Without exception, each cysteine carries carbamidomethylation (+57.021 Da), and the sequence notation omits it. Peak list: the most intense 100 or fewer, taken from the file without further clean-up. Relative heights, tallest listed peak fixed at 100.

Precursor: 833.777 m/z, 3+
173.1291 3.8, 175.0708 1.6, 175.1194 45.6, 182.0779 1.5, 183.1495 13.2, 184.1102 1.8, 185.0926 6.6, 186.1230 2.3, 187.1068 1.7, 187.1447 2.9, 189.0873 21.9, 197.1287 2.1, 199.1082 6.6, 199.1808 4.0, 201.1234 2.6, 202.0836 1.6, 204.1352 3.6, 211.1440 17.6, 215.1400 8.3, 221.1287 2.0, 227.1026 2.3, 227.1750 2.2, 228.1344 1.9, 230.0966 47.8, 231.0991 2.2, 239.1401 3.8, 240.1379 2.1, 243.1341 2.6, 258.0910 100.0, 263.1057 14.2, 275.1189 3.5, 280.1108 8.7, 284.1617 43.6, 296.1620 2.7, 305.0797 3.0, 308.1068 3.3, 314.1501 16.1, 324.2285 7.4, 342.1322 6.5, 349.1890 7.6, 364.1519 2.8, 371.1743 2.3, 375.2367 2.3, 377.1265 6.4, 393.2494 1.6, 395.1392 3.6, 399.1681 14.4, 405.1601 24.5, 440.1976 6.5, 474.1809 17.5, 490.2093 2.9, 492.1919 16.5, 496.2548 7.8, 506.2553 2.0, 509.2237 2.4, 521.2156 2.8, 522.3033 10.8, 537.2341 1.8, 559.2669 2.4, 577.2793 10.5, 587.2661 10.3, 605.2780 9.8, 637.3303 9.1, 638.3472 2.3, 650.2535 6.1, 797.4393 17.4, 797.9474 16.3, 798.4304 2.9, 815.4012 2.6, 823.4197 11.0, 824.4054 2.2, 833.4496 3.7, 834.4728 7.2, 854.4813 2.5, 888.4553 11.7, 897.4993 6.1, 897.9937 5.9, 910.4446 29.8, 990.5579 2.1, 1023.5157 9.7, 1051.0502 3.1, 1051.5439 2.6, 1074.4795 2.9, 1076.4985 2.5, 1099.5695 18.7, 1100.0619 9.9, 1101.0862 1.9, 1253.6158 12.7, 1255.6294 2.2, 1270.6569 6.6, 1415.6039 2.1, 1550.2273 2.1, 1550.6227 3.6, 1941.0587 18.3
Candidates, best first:
* STLPCFSLPLIPERPWVTTER 0.99
Molecular formula: C114H179N29O32S | Theoretical neutral mass: 2498.2992 Da | Cleavages seen: 10 of 20 | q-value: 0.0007 | Source protein: N-acetyltransferase domain-containing protein (SMACR_04641, A0A8S8ZBM8) | Protein positions: 16-36 | Taxon: Sordaria macrospora
Ions assigned: 175.1194 -> y_1+; 284.1617 -> b_3-H2O+; 405.1601 -> int. PCF; 189.0873 -> b_2+; 1099.5695 -> y_18++; 1941.0587 -> y_16+; 797.4393 -> y_13++; 492.1919 -> int. PCFS; 797.9474 -> y_13++ iso1; 1253.6158 -> y_10-NH3+; 888.4553 -> y_7+; 1100.0619 -> y_18++ iso1; 605.2780 -> int. PCFSL; 324.2285 -> int. LPL; 1270.6569 -> y_10+; 377.1265 -> int. CFS-H2O; 897.4993 -> y_15++; 897.9937 -> y_15++ iso1; 395.1392 -> int. CFS; 1051.0502 -> y_17++; 1051.5439 -> y_17++ iso1; 371.1743 -> int. LPC; 506.2553 -> y_4+

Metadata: The sample was obtained from Sordaria macrospora. Mycelium grown 3 days in BMM, biotin pulse; lysis, Strep-Tactin affinity capture of biotinylated proteins, SDS-PAGE, in-gel trypsin digestion, C18 StageTips; nanoLC C18 on Q Exactive HF, data-dependent top10 HCD; MaxQuant LFQ. Recorded for this sample: material: mycelium, biotin affinity-enriched proteins; medium: Biomalt maize medium. Proteins were proteolysed with trypsin. The mass spectrometer was Q Exactive HF. Fragments with a clear isotope pattern were recalculated as singly charged ions.